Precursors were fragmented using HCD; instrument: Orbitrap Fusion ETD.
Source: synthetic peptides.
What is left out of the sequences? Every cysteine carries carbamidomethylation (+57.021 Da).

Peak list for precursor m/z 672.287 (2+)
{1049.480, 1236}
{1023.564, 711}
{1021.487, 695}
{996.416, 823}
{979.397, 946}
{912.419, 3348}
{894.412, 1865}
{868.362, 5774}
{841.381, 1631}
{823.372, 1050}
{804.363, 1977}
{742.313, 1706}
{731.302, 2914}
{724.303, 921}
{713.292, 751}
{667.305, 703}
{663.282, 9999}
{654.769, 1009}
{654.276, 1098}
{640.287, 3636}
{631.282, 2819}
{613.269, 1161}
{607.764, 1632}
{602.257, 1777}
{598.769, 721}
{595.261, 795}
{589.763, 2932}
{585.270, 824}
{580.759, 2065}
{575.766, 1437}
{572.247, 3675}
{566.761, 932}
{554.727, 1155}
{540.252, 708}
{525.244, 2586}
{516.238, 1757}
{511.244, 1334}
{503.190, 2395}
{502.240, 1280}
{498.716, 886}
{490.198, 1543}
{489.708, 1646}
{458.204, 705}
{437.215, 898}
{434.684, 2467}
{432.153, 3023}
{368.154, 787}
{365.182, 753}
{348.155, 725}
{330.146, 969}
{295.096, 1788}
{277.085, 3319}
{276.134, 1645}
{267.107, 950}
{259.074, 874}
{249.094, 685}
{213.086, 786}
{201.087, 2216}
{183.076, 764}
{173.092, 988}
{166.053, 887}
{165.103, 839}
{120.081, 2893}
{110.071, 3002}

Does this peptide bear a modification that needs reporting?
The answer is yes: oxidation on M11.

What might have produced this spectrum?
EAFQHEVAHEM[Oxidation], probability 99%

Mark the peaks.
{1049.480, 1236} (b9)
{1023.564, 711} (unassigned)
{1021.487, 695} (a9)
{996.416, 823} (y8)
{979.397, 946} (y8-NH3)
{912.419, 3348} (b8)
{894.412, 1865} (b8-H2O)
{868.362, 5774} (y7)
{841.381, 1631} (b7)
{823.372, 1050} (b7-H2O)
{804.363, 1977} (y7-CH4SO)
{742.313, 1706} (b6)
{731.302, 2914} (y6)
{724.303, 921} (b6-H2O)
{713.292, 751} (y6-H2O)
{667.305, 703} (y6-CH4SO)
{663.282, 9999} (parent-H2O²⁺)
{654.769, 1009} (unassigned)
{654.276, 1098} (unassigned)
{640.287, 3636} (parent-CH4SO²⁺)
{631.282, 2819} (unassigned)
{613.269, 1161} (b5)
{607.764, 1632} (y10²⁺)
{602.257, 1777} (y5)
{598.769, 721} (unassigned)
{595.261, 795} (b5-H2O)
{589.763, 2932} (b10²⁺)
{585.270, 824} (a5)
{580.759, 2065} (b10-H2O²⁺)
{575.766, 1437} (y10-CH4SO²⁺)
{572.247, 3675} (y9²⁺)
{566.761, 932} (unassigned)
{554.727, 1155} (unassigned)
{540.252, 708} (y9-CH4SO²⁺)
{525.244, 2586} (b9²⁺)
{516.238, 1757} (b9-H2O²⁺)
{511.244, 1334} (unassigned)
{503.190, 2395} (y4)
{502.240, 1280} (unassigned)
{498.716, 886} (y8²⁺)
{490.198, 1543} (y8-NH3²⁺)
{489.708, 1646} (y8-H2O²⁺)
{458.204, 705} (b4-H2O)
{437.215, 898} (internal-HEVA)
{434.684, 2467} (y7²⁺)
{432.153, 3023} (y3)
{368.154, 787} (y3-CH4SO)
{365.182, 753} (unassigned)
{348.155, 725} (b3)
{330.146, 969} (b3-H2O)
{295.096, 1788} (y2)
{277.085, 3319} (y2-H2O)
{276.134, 1645} (internal-FQ)
{267.107, 950} (internal-HE)
{259.074, 874} (unassigned)
{249.094, 685} (internal-HE-H2O)
{213.086, 786} (unassigned)
{201.087, 2216} (b2)
{183.076, 764} (b2-H2O)
{173.092, 988} (a2)
{166.053, 887} (y1)
{165.103, 839} (unassigned)
{120.081, 2893} (imm(F))
{110.071, 3002} (imm(H))

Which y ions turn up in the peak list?
y1, y2, y3, y4, y5, y6, y7, y8, y9 and y10.